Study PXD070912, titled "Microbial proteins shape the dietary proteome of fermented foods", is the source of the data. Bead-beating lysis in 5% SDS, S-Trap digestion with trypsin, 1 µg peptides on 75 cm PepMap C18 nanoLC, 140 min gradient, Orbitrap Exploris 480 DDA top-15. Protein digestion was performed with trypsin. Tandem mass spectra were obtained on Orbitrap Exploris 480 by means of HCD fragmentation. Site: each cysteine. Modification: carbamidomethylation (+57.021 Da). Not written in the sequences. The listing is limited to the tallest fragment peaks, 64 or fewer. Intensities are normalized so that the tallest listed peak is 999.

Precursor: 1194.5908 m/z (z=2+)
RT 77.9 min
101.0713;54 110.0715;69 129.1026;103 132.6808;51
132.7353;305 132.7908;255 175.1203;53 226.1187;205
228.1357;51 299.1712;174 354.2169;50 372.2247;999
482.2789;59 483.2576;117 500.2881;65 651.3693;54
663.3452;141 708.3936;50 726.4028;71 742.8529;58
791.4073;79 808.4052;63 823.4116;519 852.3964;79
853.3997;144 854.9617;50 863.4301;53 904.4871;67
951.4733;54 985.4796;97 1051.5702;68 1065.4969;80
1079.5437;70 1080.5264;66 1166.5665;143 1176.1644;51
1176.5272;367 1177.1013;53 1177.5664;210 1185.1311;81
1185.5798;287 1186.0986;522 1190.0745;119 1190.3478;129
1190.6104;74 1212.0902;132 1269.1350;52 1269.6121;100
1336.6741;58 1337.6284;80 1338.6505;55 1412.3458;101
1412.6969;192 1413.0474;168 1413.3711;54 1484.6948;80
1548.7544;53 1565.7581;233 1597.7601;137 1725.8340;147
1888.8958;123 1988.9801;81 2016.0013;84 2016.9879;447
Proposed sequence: RFYLAGN[Deamidated]QEQEFLQYQPQK
Reliability: confident, 99%
PTMs: deamidation on N7 | Molecular formula: C109H158N28O33 | Calculated mass: 2387.1546 Da | Mass error: +5.2 ppm | Neutral mass: 2387.167 Da
Annotation: {"Q immonium": 101.0713, "y1-H2O": 129.1026, "y3-H2O": 354.2169, "y3": 372.2247, "y4-H2O": 482.2789, "y4-NH3": 483.2576, "y4": 500.2881, "b5": 651.3693, "y5": 663.3452, "b6": 708.3936, "b12 2+": 742.8529, "y6": 791.4073, "b7": 823.4116, "b14 2+": 863.4301, "y7": 904.4871, "b8": 951.4733, "y8": 1051.5702, "b9": 1080.5264, "parent-H2O 2+": 1185.5798, "parent-NH3 2+": 1186.0986, "b11": 1337.6284, "b12": 1484.6948, "y12-NH3": 1548.7544, "y12": 1565.7581, "b13": 1597.7601, "b14": 1725.8340, "b15": 1888.8958, "b16": 2016.9879}